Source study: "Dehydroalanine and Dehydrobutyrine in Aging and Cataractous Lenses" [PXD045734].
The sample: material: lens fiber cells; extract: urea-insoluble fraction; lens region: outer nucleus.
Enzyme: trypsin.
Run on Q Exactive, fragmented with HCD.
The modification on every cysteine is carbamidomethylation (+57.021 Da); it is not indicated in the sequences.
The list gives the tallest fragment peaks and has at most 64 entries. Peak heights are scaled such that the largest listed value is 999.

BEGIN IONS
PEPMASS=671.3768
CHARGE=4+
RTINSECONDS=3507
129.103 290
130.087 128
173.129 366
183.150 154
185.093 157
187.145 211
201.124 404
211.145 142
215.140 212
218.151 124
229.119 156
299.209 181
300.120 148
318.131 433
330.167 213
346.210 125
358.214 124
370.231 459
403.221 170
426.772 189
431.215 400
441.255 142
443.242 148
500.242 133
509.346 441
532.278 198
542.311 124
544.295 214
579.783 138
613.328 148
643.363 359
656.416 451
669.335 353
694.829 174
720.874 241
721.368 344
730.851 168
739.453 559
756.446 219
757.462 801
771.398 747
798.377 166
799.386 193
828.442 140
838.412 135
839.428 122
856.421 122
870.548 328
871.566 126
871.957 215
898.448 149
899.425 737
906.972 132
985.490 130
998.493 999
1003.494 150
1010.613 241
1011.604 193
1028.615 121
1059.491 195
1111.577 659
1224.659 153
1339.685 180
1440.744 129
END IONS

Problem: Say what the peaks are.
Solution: 218.151 is y2 +AK | 346.210 is y3 +Q | 532.278 is y5 +AN(+0.98) | 669.335 is y6 +H | 798.377 is y7 +E | 899.425 is y8 +T | 998.493 is y9 +V | 1111.577 is y10 +I | 1224.659 is y11 +I | 1339.685 is y12 +D | 1440.744 is y13 +T | 720.874 is y13^2+ | 771.398 is y14^2+ +T | 906.972 is y17^2+ +ASI | 299.209 is b3 +KVA | 509.346 is b5 +PL | 656.416 is b6 +F | 757.462 is b7 +T | 870.548 is b8 +L | 1028.615 is b10 +AS | 129.103 is y1-H2O | 130.087 is y1-NH3 | 201.124 is y2-NH3 | 211.145 is b2-NH3 | 739.453 is b7-H2O | 370.231 is b7-H2O^2+ | 426.772 is b8-H2O^2+ | 1010.613 is b10-H2O | 187.145 is internal-TL-CO | 215.140 is internal-TL | 229.119 is internal-DI | 300.120 is internal-TTD-H2O | 318.131 is internal-TTD | 330.167 is internal-TDI | 358.214 is internal-PLF | 403.221 is internal-SITT | 431.215 is internal-ITTD

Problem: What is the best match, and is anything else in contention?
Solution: KVAPLFTLASITTDIIVTEHAN(+0.98)QAK - fairly high; or KVAPLFTLASITTDIIVTEHANQ(+0.98)AK - very low
The peaks do not settle the modification site.